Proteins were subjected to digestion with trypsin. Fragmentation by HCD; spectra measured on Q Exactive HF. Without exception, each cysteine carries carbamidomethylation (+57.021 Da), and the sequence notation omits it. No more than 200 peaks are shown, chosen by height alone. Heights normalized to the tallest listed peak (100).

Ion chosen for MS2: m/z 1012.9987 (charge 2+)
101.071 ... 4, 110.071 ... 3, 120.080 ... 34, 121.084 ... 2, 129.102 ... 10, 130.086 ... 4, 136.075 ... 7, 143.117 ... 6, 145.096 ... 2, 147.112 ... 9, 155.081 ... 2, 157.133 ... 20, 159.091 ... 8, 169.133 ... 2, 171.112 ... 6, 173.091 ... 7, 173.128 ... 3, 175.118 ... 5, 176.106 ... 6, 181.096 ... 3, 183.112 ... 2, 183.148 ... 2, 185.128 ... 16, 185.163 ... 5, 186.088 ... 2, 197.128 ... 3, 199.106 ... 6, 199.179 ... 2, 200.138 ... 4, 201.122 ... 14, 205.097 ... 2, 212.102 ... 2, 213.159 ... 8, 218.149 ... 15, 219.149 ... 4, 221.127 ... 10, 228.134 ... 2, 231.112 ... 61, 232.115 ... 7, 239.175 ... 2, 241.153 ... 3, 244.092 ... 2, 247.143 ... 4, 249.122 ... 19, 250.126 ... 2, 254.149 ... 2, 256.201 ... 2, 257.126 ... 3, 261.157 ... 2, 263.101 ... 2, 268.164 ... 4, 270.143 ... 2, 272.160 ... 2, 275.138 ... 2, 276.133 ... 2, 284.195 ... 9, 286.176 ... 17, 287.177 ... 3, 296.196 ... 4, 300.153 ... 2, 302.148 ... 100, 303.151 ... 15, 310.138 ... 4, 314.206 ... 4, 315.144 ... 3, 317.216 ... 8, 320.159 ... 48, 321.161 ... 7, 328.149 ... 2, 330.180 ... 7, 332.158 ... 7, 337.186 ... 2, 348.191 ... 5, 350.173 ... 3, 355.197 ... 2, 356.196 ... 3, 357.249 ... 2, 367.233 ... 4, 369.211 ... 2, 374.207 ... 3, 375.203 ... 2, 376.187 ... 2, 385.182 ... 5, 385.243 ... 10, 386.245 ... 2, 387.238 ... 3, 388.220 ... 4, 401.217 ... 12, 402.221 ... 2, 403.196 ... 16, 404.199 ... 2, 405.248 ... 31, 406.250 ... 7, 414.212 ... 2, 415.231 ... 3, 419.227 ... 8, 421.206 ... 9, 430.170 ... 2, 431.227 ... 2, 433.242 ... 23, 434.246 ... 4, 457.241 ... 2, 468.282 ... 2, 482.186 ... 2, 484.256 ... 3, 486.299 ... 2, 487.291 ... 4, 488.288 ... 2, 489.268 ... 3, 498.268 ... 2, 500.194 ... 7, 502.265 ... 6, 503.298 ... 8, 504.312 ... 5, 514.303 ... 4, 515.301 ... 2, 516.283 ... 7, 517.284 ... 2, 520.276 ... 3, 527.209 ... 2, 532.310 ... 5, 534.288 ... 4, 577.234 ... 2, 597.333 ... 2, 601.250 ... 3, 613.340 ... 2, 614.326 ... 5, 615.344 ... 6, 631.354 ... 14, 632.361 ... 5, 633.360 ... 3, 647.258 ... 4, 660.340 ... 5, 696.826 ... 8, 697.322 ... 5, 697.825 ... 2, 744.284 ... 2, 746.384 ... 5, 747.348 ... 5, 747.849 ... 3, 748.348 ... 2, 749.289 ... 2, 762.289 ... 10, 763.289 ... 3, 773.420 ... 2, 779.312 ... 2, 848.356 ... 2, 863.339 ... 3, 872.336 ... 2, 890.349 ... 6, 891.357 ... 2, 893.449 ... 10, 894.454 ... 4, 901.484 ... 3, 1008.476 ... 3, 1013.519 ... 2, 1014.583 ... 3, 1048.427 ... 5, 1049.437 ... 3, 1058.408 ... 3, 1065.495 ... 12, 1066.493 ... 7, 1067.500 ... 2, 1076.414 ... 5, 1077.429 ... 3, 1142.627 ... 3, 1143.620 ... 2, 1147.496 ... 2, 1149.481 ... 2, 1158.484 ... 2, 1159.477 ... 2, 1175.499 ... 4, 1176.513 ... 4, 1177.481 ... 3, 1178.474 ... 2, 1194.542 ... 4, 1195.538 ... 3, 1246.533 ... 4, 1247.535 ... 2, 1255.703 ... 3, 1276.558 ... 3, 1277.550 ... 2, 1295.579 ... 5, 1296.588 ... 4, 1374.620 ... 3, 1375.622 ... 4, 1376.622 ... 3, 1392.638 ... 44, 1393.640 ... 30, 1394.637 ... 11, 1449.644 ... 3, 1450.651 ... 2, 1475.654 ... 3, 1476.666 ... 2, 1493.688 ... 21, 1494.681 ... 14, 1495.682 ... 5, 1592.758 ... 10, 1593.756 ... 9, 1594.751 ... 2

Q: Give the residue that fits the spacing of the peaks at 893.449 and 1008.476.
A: Gap 115.027: aspartate (D), residue mass 115.027.

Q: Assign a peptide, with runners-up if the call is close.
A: {"FTAIVTPTEGDFDQWVAK": "99%"}

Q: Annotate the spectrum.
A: 147.11 [y(1) +K], 218.15 [y(2) +A], 317.22 [y(3) +V], 503.30 [y(4) +W], 631.35 [y(5) +Q], 746.38 [y(6) +D], 893.45 [y(7) +F], 1008.48 [y(8) +D], 1065.50 [y(9) +G], 1194.54 [y(10) +E], 1295.58 [y(11) +T], 1392.64 [y(12) +P], 696.83 [y(12)++], 1493.69 [y(13) +T], 747.35 [y(13)++], 1592.76 [y(14) +V], 249.12 [b(2) +FT], 320.16 [b(3) +A], 433.24 [b(4) +I], 532.31 [b(5) +V], 129.10 [y(1)-H2O], 130.09 [y(1)-NH3], 200.14 [y(2)-H2O], 201.12 [y(2)-NH3], 614.33 [y(5)-NH3], 1374.62 [y(12)-H2O], 1375.62 [y(12)-NH3], 231.11 [b(2)-H2O], 302.15 [b(3)-H2O], 415.23 [b(4)-H2O], 514.30 [b(5)-H2O], 615.34 [b(6)-H2O], 221.13 [a(2)], 405.25 [a(4)], 143.12 [VA-CO internal], 145.10 [TA-CO internal], 155.08 [TA-H2O internal], 157.13 [AI-CO internal], 171.11 [VA internal], 173.09 [TA internal], 181.10 [TP-H2O internal], 185.13 [AI internal], 185.16 [IV-CO internal], 199.11 [TP internal], 213.16 [IV internal], 244.09 [DQ internal], 263.10 [DF internal], 268.16 [TAI-H2O internal], 284.20 [AIV internal], 286.18 [TAI internal], 296.20 [IVT-H2O internal], 300.15 [TPT internal], 310.14 [PTE-H2O internal], 314.21 [IVT internal], 315.14 [QW internal], 328.15 [PTE internal], 385.24 [TAIV internal], 414.21 [QWV internal], 430.17 [DQW internal], 500.19 [PTEGD internal], 577.23 [FDQW internal], 101.07 [immonium Q], 120.08 [immonium F], 159.09 [immonium W], 121.08 [immonium F isotope], 232.12 [b(2)-H2O isotope], 250.13 [b(2) isotope], 287.18 [TAI internal isotope], 303.15 [b(3)-H2O isotope], 321.16 [b(3) isotope], 386.25 [TAIV internal isotope], 406.25 [a(4) isotope], 434.25 [b(4) isotope], 515.30 [b(5)-H2O isotope], 632.36 [y(5) isotope], 633.36 [y(5) 2nd isotope], 697.32 [y(12)++ isotope], 697.83 [y(12)++ 2nd isotope], 747.85 [y(13)++ isotope], 748.35 [y(13)++ 2nd isotope], 894.45 [y(7) isotope], 1066.49 [y(9) isotope], 1067.50 [y(9) 2nd isotope], 1195.54 [y(10) isotope], 1296.59 [y(11) isotope], 1376.62 [y(12)-NH3 isotope], 1393.64 [y(12) isotope], 1394.64 [y(12) 2nd isotope], 1494.68 [y(13) isotope], 1495.68 [y(13) 2nd isotope], 1593.76 [y(14) isotope], 1594.75 [y(14) 2nd isotope]

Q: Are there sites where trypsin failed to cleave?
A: Missed cleavages: none.